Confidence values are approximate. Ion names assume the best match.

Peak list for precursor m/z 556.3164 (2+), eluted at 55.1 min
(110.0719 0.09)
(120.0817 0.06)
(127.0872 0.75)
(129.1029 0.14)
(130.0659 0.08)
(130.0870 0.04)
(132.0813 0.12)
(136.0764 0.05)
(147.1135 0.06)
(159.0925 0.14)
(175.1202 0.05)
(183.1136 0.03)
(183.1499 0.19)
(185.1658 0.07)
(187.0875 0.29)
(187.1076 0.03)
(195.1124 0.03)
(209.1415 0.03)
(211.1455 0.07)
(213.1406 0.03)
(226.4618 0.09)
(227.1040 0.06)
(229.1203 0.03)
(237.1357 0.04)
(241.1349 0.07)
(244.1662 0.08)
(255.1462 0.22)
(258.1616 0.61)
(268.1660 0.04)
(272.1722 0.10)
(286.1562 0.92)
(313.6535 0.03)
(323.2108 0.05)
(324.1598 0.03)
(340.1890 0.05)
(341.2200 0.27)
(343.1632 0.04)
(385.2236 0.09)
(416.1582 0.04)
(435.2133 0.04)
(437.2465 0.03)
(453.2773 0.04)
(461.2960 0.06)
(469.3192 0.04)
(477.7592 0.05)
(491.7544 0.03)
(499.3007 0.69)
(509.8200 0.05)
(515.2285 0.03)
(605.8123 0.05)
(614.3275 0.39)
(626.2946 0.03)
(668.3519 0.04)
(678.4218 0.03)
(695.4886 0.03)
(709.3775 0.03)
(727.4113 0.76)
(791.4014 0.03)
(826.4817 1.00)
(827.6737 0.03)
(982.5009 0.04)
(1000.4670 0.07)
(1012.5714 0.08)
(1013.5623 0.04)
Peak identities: y1 +R = 175.12 | y2 +P = 272.17 | y5 +GGL = 499.30 | y6 +D = 614.33 | y7 +L = 727.41 | y8 +V = 826.48 | y9 +W = 1012.57 | b2 +VW = 286.16 | b3 +V = 385.22 | y2-NH3 = 255.15 | b7-H2O = 709.38 | a2 = 258.16 | int(LP-CO) = 183.15 | int(LP) = 211.15 | int(LD) = 229.12 | int(GLP) = 268.17 | int(LDGG) = 343.16 | immonium W = 159.09
Leading candidate: VWVLDGGLPR (firm)
Error: -0.3 ppm; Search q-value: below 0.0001; Observed mass: 1110.618 Da; Stretches of unproven order: G6-L8

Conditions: The peptides come from proteins digested with trypsin. Which fragmentation method? HCD.